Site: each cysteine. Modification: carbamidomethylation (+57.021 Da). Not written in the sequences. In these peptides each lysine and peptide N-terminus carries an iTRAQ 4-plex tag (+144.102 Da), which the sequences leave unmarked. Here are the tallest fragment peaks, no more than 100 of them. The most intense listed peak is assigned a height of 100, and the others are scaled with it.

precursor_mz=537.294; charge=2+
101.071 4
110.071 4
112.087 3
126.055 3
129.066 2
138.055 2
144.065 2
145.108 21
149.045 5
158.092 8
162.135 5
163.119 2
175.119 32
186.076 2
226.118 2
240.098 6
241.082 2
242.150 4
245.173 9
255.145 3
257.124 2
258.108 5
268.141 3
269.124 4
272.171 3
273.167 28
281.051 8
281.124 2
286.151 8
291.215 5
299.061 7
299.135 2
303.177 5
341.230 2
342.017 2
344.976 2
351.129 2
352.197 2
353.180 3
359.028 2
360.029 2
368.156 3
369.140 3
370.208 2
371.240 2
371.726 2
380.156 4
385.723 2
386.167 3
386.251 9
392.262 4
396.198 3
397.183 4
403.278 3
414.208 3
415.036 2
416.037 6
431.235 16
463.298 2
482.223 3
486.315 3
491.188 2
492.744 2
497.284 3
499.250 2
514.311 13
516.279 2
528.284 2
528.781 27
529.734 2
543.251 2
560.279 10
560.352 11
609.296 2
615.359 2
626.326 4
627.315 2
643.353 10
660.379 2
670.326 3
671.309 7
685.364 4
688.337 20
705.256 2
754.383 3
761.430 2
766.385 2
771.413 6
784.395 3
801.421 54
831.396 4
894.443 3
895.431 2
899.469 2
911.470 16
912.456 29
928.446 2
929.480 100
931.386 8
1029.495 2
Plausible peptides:
1. QLQEQQR (99%)
Elemental formula: C41[13C]3H76N15[15N]O15
Calculated mass: 1072.5747 Da
Matched intensity: 52%
Protein match: Protein enabled homolog (Enah, Q03173)
Residues: 165-171
Protein's organism: Mus musculus
Stretches of unproven order: none
Peaks accounted for:
175.119,y1
303.177,y2
431.235,y3
560.279,y4
688.337,y5
801.421,y6
273.167,b1
386.251,b2
514.311,b3
643.353,b4
771.413,b5
899.469,b6
158.092,y1-NH3
286.151,y2-NH3
414.208,y3-NH3
543.251,y4-NH3
670.326,y5-H2O
671.309,y5-NH3
784.395,y6-NH3
497.284,b3-NH3
626.326,b4-NH3
754.383,b5-NH3
245.173,a1
486.315,a3
615.359,a4
528.284,precursor-H2O(2+)
528.781,precursor-NH3(2+)
240.098,internal QE-H2O
242.150,internal LQ
257.124,internal QQ
258.108,internal QE
368.156,internal QEQ-H2O
386.167,internal QEQ
499.250,internal LQEQ
101.071,immonium Q
112.087,immonium R-NH3
145.108,whole tag

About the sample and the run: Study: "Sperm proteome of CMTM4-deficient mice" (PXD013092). Species: Mus musculus. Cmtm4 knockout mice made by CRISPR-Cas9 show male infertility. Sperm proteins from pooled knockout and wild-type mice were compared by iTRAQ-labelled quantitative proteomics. Recorded for this sample: material: sperm; itraq mix: Cmtm4 knockout and wild type. Cleaved with trypsin. The spectra were recorded on Q Exactive.